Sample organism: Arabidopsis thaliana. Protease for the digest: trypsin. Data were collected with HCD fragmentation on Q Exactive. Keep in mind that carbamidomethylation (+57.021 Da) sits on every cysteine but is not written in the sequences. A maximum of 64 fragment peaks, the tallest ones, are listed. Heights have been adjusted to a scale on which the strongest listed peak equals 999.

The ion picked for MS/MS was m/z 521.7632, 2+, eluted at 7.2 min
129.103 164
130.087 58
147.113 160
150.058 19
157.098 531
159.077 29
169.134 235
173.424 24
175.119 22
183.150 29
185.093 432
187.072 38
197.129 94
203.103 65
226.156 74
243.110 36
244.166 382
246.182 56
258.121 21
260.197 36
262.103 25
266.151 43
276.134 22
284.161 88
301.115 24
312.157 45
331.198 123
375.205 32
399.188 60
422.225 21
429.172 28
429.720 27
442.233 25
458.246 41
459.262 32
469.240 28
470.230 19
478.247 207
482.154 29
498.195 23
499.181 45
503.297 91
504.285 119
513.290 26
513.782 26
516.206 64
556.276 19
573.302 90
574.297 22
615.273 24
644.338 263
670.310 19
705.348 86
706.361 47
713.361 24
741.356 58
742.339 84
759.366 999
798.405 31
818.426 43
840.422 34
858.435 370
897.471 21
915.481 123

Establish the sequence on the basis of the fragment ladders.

The neutral mass calculated from the precursor m/z 521.7632 and charge 2+ is 1041.512 Da.

We read the y series from the C-terminus, starting from water plus a proton (19.018):
y1 147.113: +128.095 = K
y2 244.166: +97.053 = P
y3 331.198: +87.032 = S
y4 459.262: +128.064 = Q
y5 573.302: +114.040 = N
y6 644.338: +71.036 = A
y7 759.366: +115.028 = a gap consistent with D
y8 858.435: +99.069 = V
Difference between MH+ and the last y ion: 184.08 = a gap that fits P + S (order open)

The b ladder begins at 1.007 (a proton) and is read from the N-terminus:
b2 185.093: +184.086 = a gap that fits P + S (order open)
b3 284.161: +99.068 = V
b4 399.188: +115.027 = a gap consistent with D
b5 470.230: +71.042 = A

Reading, N- to C-terminus: [184.086 Da]V[115.027 Da]ANQSPK (unresolved stretches are given as masses).

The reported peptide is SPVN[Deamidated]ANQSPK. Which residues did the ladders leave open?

184.086 Da is SP, whose residues add up to 184.085.
115.027 Da is N[Deamidated], whose residues add up to 115.027.
The whole peptide comes to 1041.509 Da, against 1041.512 measured.

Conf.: 99%
Assigned peaks: y1-H2O 129.103 | y1-NH3 130.087 | y1 147.113 | a2 157.098 | int. N[Deamidated]A-CO 159.077 | int. PV-CO 169.134 | b2 185.093 | int. N[Deamidated]A 187.072 | int. PV 197.129 | y2-H2O 226.156 | int. NQ 243.110 | y2 244.166 | b3-H2O 266.151 | b3 284.161 | int. N[Deamidated]AN 301.115 | int. PVN[Deamidated] 312.157 | y3 331.198 | b4 399.188 | int. N[Deamidated]ANQ 429.172 | y8^2 429.720 | y4-NH3 442.233 | y4 459.262 | y9-H2O^2 469.240 | b5 470.230 | y9^2 478.247 | y5-NH3 556.276 | y5 573.302 | y6 644.338 | y7-H2O 741.356 | y7-NH3 742.339 | y7 759.366 | y8-H2O 840.422 | y8 858.435